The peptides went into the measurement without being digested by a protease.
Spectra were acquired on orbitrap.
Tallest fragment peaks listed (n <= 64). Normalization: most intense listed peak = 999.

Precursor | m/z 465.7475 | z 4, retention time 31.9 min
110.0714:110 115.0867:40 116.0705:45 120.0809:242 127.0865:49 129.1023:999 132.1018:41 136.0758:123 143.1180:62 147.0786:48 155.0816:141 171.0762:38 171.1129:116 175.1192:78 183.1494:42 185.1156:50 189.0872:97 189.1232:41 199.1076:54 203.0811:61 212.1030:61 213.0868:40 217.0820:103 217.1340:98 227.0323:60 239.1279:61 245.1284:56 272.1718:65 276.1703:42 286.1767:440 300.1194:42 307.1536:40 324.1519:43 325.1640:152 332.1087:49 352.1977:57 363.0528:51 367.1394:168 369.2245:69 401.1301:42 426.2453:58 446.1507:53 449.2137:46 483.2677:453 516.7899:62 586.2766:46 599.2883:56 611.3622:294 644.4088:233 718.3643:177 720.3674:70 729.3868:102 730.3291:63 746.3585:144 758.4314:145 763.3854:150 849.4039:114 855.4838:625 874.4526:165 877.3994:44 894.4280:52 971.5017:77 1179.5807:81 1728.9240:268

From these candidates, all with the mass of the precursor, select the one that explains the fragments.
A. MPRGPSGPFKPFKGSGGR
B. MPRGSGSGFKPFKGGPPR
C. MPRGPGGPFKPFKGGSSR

Candidate B: MPRGSGSGFKPFKGGPPR. Matches among the b and y ions: 2 for A, 13 for B and 2 for C.

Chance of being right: 0.99
Assignments: [(120.08, "immonium F"), (175.12, "y1"), (185.12, "y3++"), (212.10, "int(GGP)"), (272.17, "y2"), (352.20, "y3-NH3"), (369.22, "y3"), (426.25, "y4"), (483.27, "y5"), (586.28, "b6"), (611.36, "y6"), (729.39, "y15-H2O++"), (730.33, "b8"), (758.43, "y7"), (849.40, "a9"), (855.48, "y8"), (877.40, "b9"), (1728.92, "y17")]